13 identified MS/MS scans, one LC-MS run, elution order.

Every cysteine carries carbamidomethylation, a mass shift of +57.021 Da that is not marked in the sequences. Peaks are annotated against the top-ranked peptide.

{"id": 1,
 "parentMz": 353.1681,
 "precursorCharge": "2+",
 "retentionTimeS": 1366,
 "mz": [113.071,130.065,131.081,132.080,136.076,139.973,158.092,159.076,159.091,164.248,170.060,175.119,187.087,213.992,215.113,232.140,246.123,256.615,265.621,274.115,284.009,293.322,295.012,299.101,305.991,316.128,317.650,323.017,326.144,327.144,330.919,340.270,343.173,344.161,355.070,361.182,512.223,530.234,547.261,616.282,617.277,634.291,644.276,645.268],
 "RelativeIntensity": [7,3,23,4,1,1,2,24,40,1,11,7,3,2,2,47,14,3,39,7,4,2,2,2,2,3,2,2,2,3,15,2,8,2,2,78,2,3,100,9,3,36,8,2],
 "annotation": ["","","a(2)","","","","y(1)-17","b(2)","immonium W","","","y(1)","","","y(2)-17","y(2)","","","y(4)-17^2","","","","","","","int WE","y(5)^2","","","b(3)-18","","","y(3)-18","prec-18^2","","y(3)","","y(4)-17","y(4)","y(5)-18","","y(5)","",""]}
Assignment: ASWEGR
Estimated confidence: firm
Other contenders: none found
Modified residues: none
Residues whose order the peaks leave open: none

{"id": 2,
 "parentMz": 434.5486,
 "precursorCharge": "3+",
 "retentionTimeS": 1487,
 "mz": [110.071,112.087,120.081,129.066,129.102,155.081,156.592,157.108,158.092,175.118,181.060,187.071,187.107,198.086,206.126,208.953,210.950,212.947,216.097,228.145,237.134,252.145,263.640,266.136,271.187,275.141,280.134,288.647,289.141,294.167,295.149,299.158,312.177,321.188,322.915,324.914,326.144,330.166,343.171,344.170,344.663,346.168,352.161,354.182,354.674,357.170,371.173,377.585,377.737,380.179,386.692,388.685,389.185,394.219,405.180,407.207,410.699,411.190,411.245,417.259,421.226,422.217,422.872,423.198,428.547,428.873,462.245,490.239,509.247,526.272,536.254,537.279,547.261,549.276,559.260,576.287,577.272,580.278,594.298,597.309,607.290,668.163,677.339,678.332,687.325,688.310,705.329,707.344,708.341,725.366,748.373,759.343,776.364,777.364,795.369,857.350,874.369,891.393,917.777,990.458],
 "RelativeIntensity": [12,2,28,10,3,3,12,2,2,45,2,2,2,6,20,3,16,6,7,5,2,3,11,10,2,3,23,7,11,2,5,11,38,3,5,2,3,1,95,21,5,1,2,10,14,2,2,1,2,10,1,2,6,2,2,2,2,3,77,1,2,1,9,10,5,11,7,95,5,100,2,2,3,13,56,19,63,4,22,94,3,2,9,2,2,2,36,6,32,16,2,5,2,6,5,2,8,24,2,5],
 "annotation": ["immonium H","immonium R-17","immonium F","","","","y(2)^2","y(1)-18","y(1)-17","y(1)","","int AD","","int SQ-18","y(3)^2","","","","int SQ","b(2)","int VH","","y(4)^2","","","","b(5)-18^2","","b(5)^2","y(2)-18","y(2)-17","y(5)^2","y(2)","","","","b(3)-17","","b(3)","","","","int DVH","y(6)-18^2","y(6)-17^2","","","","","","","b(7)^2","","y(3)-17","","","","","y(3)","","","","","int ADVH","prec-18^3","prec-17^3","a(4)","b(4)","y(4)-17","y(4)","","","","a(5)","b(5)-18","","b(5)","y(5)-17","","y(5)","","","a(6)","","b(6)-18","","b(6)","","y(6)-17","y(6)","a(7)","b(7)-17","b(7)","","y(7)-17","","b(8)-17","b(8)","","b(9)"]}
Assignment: RADFSQADVHR
Estimated confidence: firm
Other contenders: none found
Modified residues: none
Residues whose order the peaks leave open: R1-A2

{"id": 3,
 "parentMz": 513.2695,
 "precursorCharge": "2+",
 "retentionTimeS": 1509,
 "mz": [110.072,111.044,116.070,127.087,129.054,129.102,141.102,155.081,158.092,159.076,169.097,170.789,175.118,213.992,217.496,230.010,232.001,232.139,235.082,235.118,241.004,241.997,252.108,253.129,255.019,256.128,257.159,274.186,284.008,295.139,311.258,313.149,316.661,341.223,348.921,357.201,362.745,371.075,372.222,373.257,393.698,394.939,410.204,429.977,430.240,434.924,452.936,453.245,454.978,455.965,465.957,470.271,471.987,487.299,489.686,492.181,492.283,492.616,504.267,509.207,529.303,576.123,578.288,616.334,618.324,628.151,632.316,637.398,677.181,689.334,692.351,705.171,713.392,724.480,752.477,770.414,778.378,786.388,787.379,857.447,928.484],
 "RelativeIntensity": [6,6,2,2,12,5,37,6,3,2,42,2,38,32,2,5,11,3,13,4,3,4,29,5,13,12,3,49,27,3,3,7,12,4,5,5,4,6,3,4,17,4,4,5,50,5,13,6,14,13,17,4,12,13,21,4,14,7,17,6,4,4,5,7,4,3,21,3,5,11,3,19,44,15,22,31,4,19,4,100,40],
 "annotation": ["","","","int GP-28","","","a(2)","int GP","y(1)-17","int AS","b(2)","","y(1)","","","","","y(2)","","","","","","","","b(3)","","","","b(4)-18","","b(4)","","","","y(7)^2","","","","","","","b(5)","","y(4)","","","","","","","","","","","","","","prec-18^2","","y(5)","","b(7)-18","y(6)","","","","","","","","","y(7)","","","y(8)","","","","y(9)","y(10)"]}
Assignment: PASGPSVPTGR
Estimated confidence: firm
Other contenders: none found
Modified residues: none
Residues whose order the peaks leave open: P8-T9

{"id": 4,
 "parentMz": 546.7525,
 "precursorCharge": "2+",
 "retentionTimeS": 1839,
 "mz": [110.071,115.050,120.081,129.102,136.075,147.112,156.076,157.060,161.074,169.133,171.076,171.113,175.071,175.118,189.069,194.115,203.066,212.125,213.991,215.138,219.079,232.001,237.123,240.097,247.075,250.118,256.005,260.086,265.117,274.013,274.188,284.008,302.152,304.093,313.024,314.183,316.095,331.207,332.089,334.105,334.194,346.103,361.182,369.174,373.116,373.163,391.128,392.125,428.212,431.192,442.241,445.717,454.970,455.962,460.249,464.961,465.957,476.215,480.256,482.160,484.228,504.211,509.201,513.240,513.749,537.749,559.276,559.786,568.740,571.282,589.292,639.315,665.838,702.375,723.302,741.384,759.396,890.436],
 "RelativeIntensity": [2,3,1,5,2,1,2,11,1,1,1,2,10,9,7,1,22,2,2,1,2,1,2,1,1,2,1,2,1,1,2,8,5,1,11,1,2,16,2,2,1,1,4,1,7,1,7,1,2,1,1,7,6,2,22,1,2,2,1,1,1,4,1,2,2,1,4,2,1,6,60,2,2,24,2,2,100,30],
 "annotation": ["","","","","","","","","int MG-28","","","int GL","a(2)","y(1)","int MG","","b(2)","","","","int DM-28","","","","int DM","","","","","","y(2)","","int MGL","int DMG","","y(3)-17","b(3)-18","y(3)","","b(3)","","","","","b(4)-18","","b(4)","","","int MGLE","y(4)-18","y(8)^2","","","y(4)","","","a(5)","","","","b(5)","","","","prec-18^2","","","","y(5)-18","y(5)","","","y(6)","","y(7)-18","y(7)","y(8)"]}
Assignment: SDMGLEEGVR
Estimated confidence: firm
Other contenders: none found
Modified residues: none
Residues whose order the peaks leave open: S1-D2

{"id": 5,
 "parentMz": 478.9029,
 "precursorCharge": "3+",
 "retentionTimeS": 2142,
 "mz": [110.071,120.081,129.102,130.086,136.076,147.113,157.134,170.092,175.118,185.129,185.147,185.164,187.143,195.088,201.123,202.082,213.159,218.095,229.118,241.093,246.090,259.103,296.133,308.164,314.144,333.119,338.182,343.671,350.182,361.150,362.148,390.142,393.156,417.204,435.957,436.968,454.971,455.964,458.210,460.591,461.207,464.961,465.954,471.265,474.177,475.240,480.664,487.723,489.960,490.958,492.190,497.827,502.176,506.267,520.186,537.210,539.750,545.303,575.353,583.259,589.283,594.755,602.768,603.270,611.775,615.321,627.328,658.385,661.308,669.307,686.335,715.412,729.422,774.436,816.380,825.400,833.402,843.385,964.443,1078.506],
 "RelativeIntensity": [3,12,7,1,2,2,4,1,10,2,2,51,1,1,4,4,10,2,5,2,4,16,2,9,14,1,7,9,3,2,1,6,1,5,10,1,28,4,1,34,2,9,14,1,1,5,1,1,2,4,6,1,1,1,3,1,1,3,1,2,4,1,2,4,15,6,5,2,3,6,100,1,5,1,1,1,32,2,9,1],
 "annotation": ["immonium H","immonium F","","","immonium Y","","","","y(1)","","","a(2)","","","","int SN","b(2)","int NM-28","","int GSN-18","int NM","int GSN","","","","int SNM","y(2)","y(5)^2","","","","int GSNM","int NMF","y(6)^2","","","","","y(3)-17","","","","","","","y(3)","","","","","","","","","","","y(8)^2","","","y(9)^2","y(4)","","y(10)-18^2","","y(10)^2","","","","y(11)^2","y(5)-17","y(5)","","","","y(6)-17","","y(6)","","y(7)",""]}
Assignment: LVGSNMFPNHYR
Estimated confidence: firm
Other contenders: none found
Modified residues: none
Residues whose order the peaks leave open: none

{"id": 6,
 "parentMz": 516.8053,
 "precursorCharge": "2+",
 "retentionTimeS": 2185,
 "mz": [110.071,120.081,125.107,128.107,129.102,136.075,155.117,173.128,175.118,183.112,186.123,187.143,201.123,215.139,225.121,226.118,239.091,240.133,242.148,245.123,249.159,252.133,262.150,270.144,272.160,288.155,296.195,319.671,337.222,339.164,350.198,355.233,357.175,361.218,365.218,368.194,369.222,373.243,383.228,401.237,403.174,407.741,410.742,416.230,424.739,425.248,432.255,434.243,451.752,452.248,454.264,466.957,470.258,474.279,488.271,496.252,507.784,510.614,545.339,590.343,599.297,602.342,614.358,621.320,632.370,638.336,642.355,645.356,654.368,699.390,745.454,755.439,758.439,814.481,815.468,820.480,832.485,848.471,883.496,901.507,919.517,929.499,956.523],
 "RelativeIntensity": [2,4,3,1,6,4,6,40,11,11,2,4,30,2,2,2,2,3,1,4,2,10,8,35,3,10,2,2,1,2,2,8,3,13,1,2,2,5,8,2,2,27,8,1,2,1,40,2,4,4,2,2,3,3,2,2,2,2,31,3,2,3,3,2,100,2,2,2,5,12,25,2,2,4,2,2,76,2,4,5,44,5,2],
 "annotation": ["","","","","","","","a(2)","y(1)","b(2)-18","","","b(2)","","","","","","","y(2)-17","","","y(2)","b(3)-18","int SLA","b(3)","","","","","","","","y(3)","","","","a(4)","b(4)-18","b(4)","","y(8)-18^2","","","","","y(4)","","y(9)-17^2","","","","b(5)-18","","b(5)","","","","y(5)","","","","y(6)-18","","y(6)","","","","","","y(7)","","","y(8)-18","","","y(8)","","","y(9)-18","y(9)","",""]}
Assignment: LSSLSLAVSR
Estimated confidence: firm
Other contenders: none found
Modified residues: none
Residues whose order the peaks leave open: none

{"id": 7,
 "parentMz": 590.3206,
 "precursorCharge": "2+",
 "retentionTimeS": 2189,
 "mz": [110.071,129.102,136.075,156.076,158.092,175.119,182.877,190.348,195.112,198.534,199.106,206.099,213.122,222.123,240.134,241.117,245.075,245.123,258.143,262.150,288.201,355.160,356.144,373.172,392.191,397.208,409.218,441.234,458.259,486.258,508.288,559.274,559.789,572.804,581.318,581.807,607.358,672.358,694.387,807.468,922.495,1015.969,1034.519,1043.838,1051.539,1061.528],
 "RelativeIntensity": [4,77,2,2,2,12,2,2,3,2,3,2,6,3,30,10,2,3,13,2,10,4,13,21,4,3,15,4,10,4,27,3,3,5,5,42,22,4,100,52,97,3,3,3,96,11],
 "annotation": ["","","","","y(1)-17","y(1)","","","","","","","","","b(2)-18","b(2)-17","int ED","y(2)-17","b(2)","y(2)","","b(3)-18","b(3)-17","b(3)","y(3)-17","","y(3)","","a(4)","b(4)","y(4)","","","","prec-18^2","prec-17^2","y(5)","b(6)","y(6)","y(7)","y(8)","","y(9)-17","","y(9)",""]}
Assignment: KEDISVVFSR
Estimated confidence: firm
Other contenders: none found
Modified residues: none
Residues whose order the peaks leave open: none

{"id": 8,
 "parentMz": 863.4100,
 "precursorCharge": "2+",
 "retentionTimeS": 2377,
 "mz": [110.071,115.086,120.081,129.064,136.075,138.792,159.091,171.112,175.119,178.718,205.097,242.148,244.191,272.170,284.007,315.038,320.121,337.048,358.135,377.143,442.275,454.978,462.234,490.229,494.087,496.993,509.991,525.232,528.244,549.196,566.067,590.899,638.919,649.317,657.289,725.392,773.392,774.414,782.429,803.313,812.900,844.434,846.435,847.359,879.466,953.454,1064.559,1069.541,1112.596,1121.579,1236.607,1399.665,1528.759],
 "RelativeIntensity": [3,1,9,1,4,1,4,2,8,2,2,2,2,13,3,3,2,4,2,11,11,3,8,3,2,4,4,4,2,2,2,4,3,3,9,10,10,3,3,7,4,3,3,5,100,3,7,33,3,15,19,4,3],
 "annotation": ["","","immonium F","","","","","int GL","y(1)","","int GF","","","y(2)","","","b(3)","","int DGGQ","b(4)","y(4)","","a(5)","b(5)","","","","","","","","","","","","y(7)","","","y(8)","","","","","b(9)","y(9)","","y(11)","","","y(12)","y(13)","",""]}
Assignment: N[+0.9840]GFGLDGGQPGPGEGLPR
Estimated confidence: firm
Other contenders: none found
Modified residues: deamidation on N1
Residues whose order the peaks leave open: N1-F3, G8-Q9, P12-E14, G15-L16

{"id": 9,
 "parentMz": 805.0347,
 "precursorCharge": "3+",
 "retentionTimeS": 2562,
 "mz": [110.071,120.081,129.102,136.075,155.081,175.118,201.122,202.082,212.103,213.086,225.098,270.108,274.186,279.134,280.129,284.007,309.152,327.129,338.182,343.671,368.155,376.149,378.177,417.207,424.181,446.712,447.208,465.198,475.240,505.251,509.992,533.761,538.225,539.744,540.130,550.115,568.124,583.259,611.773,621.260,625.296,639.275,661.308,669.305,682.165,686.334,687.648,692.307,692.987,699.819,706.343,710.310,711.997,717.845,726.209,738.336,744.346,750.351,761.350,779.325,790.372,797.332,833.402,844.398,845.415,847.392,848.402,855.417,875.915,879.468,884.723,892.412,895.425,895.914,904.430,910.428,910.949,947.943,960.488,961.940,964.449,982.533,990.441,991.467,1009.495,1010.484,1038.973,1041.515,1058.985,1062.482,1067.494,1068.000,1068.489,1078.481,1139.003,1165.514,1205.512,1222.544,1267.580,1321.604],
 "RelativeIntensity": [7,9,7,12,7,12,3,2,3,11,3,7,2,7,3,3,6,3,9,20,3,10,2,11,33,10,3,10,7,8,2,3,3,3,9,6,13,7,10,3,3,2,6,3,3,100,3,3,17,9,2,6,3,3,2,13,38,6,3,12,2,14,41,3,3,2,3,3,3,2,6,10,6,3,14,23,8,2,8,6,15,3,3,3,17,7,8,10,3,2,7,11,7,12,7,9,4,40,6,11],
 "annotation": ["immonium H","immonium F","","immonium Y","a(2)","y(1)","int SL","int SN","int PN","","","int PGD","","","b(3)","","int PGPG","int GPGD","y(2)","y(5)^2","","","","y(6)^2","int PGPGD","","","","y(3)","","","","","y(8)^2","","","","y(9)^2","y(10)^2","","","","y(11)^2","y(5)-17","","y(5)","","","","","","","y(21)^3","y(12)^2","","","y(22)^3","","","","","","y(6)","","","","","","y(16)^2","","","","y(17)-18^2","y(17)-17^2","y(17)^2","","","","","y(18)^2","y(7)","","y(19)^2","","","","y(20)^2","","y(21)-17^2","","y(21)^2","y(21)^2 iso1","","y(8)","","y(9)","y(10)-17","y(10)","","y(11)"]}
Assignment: [-17.0265]-QAPGPGDGGTASLVGSNMFPNHYR
Estimated confidence: firm
Other contenders: none found
Modified residues: cyclisation to pyroglutamate on the N-terminus
Residues whose order the peaks leave open: Q1-A2, G9-S12, P20-N21

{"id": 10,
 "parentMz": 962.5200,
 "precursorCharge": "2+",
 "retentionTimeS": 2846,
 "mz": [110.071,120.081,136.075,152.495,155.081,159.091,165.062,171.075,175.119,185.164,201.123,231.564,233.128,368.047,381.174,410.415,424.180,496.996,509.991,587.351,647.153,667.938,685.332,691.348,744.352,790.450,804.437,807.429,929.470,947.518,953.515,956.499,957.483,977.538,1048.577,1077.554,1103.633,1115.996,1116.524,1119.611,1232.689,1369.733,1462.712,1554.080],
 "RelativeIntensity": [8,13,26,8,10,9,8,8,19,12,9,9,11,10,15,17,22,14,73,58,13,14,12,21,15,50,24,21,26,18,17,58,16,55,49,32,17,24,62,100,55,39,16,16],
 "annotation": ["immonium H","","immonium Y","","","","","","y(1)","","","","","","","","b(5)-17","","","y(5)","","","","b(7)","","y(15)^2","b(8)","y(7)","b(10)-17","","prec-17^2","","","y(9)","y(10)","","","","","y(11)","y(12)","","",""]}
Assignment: AGNTPLHLAAGLGYPTLTR with an M+1 precursor
Estimated confidence: good
Other contenders: none found
Modified residues: none
Residues whose order the peaks leave open: A1-T4, P5-H7, G11-L12, G13-Y14, P15-T18

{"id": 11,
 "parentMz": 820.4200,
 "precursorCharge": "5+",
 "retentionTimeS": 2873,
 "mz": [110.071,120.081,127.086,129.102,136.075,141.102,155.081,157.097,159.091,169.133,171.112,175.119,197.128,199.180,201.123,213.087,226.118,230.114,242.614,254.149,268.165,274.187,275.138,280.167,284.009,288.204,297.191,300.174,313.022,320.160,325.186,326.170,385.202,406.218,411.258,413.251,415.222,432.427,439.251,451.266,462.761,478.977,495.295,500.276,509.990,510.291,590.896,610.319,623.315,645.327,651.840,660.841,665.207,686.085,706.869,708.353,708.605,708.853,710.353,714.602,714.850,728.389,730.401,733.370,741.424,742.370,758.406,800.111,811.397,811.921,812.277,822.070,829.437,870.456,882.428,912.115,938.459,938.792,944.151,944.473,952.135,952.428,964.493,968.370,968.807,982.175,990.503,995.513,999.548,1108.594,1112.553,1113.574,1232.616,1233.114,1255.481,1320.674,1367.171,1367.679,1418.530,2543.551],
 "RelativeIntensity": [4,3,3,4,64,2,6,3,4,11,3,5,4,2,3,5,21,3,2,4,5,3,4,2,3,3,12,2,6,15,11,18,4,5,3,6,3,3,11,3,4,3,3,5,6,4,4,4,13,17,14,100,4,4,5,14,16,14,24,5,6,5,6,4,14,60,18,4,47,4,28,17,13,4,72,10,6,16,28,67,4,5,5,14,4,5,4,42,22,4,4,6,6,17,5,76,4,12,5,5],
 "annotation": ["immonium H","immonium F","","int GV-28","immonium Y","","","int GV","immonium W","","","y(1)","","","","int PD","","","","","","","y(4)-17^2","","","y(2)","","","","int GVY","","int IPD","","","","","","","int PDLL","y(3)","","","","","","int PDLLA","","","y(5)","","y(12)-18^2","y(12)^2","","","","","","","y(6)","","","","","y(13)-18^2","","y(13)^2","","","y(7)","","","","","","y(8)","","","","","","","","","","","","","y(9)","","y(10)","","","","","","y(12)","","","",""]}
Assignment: RNTFDHPYPTTKLM[+15.9949]WIPDTKGVYPDLLATSGDYLR
Estimated confidence: good
Other contenders: none found
Modified residues: oxidation on M14
Residues whose order the peaks leave open: R1-V22, P24-D25, G31-D32

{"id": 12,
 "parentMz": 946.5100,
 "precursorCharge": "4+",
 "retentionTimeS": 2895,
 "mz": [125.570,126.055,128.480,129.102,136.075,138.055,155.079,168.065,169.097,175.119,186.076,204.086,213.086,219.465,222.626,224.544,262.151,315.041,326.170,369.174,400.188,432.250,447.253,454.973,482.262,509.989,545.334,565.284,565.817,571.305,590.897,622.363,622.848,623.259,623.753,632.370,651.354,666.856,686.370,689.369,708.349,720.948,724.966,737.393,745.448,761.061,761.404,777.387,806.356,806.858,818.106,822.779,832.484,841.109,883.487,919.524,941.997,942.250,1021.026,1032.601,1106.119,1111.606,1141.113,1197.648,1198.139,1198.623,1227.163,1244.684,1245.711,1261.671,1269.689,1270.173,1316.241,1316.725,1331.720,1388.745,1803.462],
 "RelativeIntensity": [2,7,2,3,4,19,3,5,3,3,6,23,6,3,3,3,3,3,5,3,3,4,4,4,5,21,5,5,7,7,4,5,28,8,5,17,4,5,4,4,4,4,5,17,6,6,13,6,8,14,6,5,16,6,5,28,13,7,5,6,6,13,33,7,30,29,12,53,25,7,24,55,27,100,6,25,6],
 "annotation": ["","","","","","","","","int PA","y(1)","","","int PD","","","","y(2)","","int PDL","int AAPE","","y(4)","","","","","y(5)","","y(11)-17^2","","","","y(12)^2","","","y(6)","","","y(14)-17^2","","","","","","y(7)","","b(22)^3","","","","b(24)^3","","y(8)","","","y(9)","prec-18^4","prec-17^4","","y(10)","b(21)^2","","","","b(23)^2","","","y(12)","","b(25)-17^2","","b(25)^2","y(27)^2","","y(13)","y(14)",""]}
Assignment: [+42.0106]-PTGRAMPSRRVARPPAAPELGALGSPDLSSLSLAVSR
Estimated confidence: good
Other contenders: none found
Modified residues: acetylation on the N-terminus
Residues whose order the peaks leave open: P1-R10, V11-G21, P26-D27, A34-V35

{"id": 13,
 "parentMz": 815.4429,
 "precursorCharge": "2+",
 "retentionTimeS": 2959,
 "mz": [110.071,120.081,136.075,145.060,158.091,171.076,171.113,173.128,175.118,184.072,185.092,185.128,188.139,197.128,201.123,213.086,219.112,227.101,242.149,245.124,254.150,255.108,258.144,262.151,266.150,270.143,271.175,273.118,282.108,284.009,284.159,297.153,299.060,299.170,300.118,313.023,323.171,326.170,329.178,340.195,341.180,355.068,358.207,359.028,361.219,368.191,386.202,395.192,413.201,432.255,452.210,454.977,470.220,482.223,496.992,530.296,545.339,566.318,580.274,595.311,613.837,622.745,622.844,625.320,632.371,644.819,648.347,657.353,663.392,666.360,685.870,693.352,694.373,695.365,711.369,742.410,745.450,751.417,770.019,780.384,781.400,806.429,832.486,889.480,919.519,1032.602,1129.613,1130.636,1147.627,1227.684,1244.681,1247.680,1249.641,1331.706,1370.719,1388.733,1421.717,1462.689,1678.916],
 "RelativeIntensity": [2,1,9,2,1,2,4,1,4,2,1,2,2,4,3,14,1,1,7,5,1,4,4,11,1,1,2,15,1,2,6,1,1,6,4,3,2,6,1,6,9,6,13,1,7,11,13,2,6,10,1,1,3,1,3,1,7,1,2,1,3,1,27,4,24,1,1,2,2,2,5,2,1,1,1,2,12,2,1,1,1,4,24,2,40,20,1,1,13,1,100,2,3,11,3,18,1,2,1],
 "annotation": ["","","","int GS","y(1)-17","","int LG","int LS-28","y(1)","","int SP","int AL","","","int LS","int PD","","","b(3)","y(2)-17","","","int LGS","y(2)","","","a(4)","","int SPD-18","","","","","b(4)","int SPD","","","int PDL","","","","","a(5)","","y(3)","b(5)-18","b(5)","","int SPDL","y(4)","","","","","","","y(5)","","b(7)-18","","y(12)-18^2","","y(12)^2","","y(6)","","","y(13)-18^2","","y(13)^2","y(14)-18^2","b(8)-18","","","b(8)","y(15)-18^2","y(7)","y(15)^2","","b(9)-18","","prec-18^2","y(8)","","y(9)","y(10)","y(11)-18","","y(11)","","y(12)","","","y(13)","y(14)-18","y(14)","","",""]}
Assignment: GALGSPDLSSLSLAVSR
Estimated confidence: firm
Other contenders: none found
Modified residues: none
Residues whose order the peaks leave open: G1-A2

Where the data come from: Biological source: Homo sapiens. The experiment used HCD for fragmentation.